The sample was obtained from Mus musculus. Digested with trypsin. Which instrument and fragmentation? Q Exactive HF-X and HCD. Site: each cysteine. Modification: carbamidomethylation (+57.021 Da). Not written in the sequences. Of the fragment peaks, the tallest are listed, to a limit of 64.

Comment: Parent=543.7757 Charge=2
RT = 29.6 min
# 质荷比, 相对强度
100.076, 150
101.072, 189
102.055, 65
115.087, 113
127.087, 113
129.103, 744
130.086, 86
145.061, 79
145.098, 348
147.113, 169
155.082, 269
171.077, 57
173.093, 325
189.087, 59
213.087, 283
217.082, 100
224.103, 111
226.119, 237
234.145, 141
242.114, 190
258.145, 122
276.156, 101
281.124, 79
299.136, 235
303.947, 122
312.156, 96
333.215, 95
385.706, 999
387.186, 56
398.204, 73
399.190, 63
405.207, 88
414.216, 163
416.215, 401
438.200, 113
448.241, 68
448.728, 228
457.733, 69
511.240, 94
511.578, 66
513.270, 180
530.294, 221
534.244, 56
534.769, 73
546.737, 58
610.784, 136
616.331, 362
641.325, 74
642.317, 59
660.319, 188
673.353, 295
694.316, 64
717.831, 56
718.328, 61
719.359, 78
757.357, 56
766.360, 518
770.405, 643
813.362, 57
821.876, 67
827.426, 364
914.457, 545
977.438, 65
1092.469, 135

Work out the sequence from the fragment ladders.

Since the precursor at m/z 543.7757 has charge 2+, its neutral mass is 1085.537 Da.

Reading the y ions from the C-terminus, with water plus a proton (19.018) as the start:
y1 147.113: +128.095 = K
y2 234.145: +87.032 = S
y3 333.215: +99.070 = V
y4 448.241: +115.026 = D
y6 616.331: +168.090 = a mass that would fit A + P
y7 673.353: +57.022 = G
y8 770.405: +97.052 = P
y9 827.426: +57.021 = G
y10 914.457: +87.031 = S
Last y -> MH+ (whole peptide): 172.09 = a mass that would fit A + T

Combined: {172.09}SGPG{168.090}DVSK. These steps give only the mass of each gap.

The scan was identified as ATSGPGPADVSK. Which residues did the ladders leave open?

Gap 172.09 -> AT (172.085)
Gap 168.090 -> PA (168.090)
The whole peptide comes to 1085.535 Da, against 1085.537 measured.

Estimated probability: 0.99
Peak identities: 129.10 y1-H2O, 130.09 y1-NH3, 145.06 internal SG, 145.10 a2, 147.11 y1, 155.08 b2-H2O, 171.08 internal TS-H2O, 173.09 b2, 189.09 internal TS, 226.12 internal GPA, 234.15 y2, 242.11 b3-H2O, 299.14 b4-H2O, 333.22 y3, 385.71 y8^2+, 405.21 y9-H2O^2+, 414.22 y9^2+, 438.20 internal PGPAD, 448.24 y4, 448.73 y10-H2O^2+, 457.73 y10^2+, 534.77 parent-H2O^2+, 616.33 y6, 673.35 y7, 770.41 y8, 827.43 y9, 914.46 y10